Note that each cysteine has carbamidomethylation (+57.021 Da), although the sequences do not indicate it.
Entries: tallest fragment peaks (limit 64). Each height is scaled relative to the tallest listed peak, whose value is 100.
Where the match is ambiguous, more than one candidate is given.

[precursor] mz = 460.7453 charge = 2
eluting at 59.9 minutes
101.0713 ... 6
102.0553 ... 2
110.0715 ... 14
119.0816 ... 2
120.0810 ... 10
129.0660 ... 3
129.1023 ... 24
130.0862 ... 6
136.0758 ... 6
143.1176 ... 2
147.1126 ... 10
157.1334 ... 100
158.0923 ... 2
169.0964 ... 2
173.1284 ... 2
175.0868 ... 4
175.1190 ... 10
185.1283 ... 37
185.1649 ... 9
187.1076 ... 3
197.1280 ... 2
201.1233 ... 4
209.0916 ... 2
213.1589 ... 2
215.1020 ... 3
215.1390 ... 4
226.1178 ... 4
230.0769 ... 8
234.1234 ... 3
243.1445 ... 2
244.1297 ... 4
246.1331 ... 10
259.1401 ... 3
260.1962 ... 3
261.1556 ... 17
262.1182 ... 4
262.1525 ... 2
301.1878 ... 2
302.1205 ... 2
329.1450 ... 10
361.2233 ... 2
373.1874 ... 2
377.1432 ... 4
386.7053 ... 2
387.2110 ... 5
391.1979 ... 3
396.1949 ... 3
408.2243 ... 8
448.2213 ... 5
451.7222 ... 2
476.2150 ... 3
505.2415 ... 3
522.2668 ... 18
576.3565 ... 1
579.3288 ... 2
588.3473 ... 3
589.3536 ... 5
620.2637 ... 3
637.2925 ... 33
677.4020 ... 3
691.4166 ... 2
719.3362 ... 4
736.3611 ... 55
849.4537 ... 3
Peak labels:
m/z 147.1126: y1+ +K
m/z 261.1556: y2+ +N
m/z 408.2243: y3+ +F
m/z 522.2668: y4+ +N
m/z 637.2925: y5+ +D
m/z 736.3611: y6+ +V
m/z 849.4537: y7+ +L
m/z 185.1283: b2+ +AL
m/z 129.1023: y1-H2O+
m/z 130.0862: y1-NH3+
m/z 243.1445: y2-H2O+
m/z 244.1297: y2-NH3+
m/z 391.1979: y3-NH3+
m/z 505.2415: y4-NH3+
m/z 620.2637: y5-NH3+
m/z 719.3362: y6-NH3+
m/z 157.1334: a2+
m/z 185.1649: LV-CO internal
m/z 187.1076: VD-CO internal
m/z 213.1589: LV internal
m/z 215.1020: VD internal
m/z 230.0769: DN internal
m/z 234.1234: NF-CO internal
m/z 262.1182: NF internal
m/z 329.1450: VDN internal
m/z 377.1432: DNF internal
m/z 476.2150: VDNF internal
m/z 120.0810: Imm-F
Putative peptide: ALVDNFNK (secure, 99%)
Molecular formula: C41H65N11O13
Theoretical neutral mass: 919.4763 Da
Error: -0.3 ppm
Share of listed intensity explained: 76%
Bond coverage: 7 of 7
From protein: Protein disulfide isomerase Creld1 (Creld1, Q91XD7)
Residues: 51-58
Residues whose order the peaks leave open: none

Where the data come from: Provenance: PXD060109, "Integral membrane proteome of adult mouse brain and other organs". Material from Mus musculus was analysed. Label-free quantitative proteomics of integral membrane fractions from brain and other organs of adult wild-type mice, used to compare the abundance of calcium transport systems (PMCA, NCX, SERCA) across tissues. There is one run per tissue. Sample conditions: genotype: wild type; material: skeletal muscle; extract: integral membrane fraction (carbonate-extracted); time: adult. Proteolysis was carried out with trypsin.